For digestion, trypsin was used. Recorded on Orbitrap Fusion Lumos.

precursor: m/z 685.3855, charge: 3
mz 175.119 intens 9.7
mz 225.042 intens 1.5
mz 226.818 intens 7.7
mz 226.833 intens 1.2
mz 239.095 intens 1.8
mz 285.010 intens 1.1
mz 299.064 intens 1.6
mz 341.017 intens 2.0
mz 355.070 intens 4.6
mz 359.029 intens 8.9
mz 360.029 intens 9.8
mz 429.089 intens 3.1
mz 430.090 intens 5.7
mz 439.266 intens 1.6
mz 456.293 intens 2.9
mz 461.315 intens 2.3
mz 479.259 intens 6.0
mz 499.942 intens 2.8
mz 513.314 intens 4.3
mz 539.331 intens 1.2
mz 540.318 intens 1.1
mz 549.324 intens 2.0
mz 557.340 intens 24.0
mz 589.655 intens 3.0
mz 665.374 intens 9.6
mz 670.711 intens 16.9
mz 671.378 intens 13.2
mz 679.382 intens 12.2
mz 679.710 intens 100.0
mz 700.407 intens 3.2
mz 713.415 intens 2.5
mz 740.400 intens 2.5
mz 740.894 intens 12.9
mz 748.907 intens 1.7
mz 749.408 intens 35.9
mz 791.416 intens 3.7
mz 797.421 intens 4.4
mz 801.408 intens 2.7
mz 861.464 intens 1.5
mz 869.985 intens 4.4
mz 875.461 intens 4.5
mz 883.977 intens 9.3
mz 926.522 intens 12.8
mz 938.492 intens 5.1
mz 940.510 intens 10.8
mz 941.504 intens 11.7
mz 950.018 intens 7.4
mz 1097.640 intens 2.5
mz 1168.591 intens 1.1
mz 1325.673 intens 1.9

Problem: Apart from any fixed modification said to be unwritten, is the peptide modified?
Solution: Yes, as follows: a TMTpro tag on the N-terminus.

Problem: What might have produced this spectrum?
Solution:
  [+304.2071]-RIGHTVEREDTPAIR (prob. 0.99)

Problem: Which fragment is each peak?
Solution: 679.710: precursor-17^3+, 749.408: b_10^2+, 557.340: y_5, 740.894: b_10-17^2+, 679.382: precursor-18^3+, 940.510: b_14^2+, 175.119: y_1, 883.977: b_13^2+, 479.259: y_8^2+, 875.461: b_13-17^2+, 797.421: y_14^2+, 791.416: b_11-17^2+, 456.293: y_4, 801.408: y_7, 1097.640: b_7, 740.400: b_10-18^2+, 461.315: b_1, 549.324: b_7^2+, 439.266: y_4-17, 539.331: y_5-18, 1168.591: y_10-17, 540.318: y_5-17

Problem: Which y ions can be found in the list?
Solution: y1, y4, y5, y7, y8 and y14.

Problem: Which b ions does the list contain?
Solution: b1, b7, b10, b13 and b14.

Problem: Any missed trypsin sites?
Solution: The peptide has 2, after R1 and R8.